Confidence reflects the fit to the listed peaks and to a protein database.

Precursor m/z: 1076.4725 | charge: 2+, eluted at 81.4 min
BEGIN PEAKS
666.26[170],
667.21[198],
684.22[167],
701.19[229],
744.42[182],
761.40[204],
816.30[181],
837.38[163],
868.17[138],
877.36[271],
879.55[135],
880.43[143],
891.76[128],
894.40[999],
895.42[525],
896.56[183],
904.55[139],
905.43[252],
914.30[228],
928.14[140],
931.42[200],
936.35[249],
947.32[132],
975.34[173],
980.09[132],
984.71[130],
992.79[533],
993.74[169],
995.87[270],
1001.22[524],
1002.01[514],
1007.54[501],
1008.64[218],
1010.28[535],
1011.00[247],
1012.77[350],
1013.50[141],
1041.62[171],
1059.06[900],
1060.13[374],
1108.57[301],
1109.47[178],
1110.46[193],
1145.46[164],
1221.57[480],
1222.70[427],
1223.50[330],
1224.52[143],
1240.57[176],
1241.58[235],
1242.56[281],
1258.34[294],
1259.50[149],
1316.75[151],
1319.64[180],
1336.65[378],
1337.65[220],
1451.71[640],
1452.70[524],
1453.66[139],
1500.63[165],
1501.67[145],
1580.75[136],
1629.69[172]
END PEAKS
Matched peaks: 684.22 (b8-NH3); 701.19 (b8); 816.30 (b9); 837.38 (y7); 877.36 (y8-NH3); 879.55 (b18²⁺); 894.40 (y8); 895.42 (y8 M+1); 914.30 (b10-NH3); 931.42 (b10); 1007.54 (y9); 1008.64 (y9 M+1); 1012.77 (y19²⁺); 1108.57 (y10); 1109.47 (y10 M+1); 1145.46 (b12); 1221.57 (y11); 1222.70 (y11 M+1); 1240.57 (b13-H2O); 1241.58 (b13-NH3); 1319.64 (y12-NH3); 1336.65 (y12); 1337.65 (y12 M+1); 1451.71 (y13); 1452.70 (y13 M+1); 1500.63 (b16); 1501.67 (b16 M+1); 1580.75 (y14); 1629.69 (b17)
Best candidate: AGGGTNNEDDLTLGGKEQNFD 99%
Modifications: none; Theoretical neutral mass: 2150.9352 Da; Precursor mass error: -2.2 ppm; Backbone bonds with an ion: 12 of 20; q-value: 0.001; Precursor neutral mass: 2150.930 Da; Order not fixed by the main ion series: A1-G2, G3-N7, G15-K16, N19-D21

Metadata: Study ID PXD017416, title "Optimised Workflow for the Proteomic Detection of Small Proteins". Recorded for this sample: organism: Bacillus subtilis; strain: 168 trp+; material: cells; extract: Arg-C digest; method: LTQ Orbitrap Elite, CID. The experiment used CID for fragmentation. Fragment masses are of low resolution, good to about 0.5 m/z.